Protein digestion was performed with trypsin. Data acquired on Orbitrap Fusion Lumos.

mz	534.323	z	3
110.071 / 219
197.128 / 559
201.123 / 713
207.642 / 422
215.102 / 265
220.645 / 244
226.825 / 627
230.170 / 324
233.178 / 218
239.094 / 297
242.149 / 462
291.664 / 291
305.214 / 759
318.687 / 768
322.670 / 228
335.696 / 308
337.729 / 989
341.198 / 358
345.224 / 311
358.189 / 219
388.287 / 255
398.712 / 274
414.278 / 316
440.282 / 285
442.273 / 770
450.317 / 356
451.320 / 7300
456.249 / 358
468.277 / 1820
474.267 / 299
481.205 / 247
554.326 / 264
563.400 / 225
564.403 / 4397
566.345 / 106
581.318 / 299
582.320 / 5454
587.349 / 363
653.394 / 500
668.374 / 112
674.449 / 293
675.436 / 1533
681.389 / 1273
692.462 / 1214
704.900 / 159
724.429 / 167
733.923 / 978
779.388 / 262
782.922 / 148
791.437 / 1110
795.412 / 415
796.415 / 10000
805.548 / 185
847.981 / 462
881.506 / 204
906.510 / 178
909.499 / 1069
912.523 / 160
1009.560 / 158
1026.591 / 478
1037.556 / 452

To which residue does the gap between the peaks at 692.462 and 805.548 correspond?
Gap of 113.086 observed, consistent with residue mass 113.084 for leucine or isoleucine (L/I).

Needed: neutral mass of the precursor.
Evaluating 3 × (m/z − 1.00728) gives 1599.947 Da.

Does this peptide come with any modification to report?
Affirmative: a TMTpro tag on the N-terminus and a TMTpro tag on K8.

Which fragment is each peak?
451.320 y1+; 564.403 y2+; 692.462 y3+; 805.548 y4+; 468.277 b1+; 582.320 b2+; 681.389 b3+; 796.415 b4+; 909.499 b5+; 1037.556 b6+; 674.449 y3-H2O+; 675.436 y3-NH3+; 779.388 b4-NH3+; 440.282 a1+; 554.326 a2+; 653.394 a3+; 881.506 a5+; 1009.560 a6+; 215.102 int VD; 242.149 int IQ; 305.214 tag ion

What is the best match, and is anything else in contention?
[+304.2071]-YNVDIQIK[+304.2071], very strong, 99%
Likely interfering peptide: [+304.2071]-HLDGNIRPQTILELGR (4+), giving 345.224 y3+; 474.267 y4+; 587.349 y5+; 1026.591 y9+